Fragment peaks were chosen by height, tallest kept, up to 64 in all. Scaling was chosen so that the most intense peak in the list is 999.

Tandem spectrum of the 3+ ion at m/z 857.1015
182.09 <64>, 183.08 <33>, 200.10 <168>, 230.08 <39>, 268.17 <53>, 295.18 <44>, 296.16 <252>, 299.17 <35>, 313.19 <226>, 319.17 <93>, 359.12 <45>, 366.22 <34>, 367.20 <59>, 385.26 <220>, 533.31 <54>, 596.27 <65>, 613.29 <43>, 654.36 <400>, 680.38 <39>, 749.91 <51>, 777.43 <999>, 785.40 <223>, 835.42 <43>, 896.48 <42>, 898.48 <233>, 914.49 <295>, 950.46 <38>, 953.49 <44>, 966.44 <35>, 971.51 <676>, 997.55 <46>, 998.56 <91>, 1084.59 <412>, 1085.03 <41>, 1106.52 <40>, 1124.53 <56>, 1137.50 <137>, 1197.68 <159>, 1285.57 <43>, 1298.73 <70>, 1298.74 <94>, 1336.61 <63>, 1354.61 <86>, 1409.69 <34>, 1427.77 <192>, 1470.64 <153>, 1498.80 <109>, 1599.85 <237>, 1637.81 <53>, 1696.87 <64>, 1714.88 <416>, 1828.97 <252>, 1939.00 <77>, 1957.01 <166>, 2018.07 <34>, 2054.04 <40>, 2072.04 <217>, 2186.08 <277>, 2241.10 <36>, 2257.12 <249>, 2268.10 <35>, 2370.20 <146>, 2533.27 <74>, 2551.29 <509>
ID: QALANDELDTAETLLGHPFTISGR (prob. 0.99)
Modified residues: none
Theoretical neutral mass: 2568.2820 Da
Backbone bonds with an ion: 18 of 23
Ion assignments: y3 = 319.17 | y5 = 533.31 | y6 = 680.38 | y7 = 777.43 | y8 = 914.49 | y9 = 971.51 | y10 = 1084.59 | y11 = 1197.68 | y12 = 1298.73 | y13 = 1427.77 | y14 = 1498.80 | y14++ = 749.91 | y15 = 1599.85 | y16 = 1714.88 | y18 = 1957.01 | y19 = 2072.04 | y20 = 2186.08 | y21 = 2257.12 | y22 = 2370.20 | b2 = 200.10 | b3 = 313.19 | y8-H2O = 896.48 | y16-H2O = 1696.87 | y18-H2O = 1939.00 | y19-H2O = 2054.04 | y20-NH3++ = 1085.03 | b2-H2O = 182.09 | b2-NH3 = 183.08 | b3-H2O = 295.18 | b3-NH3 = 296.16 | b4-H2O = 366.22 | b4-NH3 = 367.20 | b6-NH3 = 596.27 | b11-H2O = 1124.53 | b13-H2O = 1354.61 | b16-H2O = 1637.81 | ND internal = 230.08 | LAN internal = 299.17 | NDE internal = 359.12

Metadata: The analysed material came from Enterobacter cloacae. Sample conditions: strain: ATCC 23355; material: cell lysate; extract: streptavidin enrichment of click-labelled proteins. Peptides were produced with trypsin as the protease. The mass spectrometer was Q Exactive Plus. Multiply charged fragments may be listed at their singly charged m/z, since the data were charge-deconvoluted.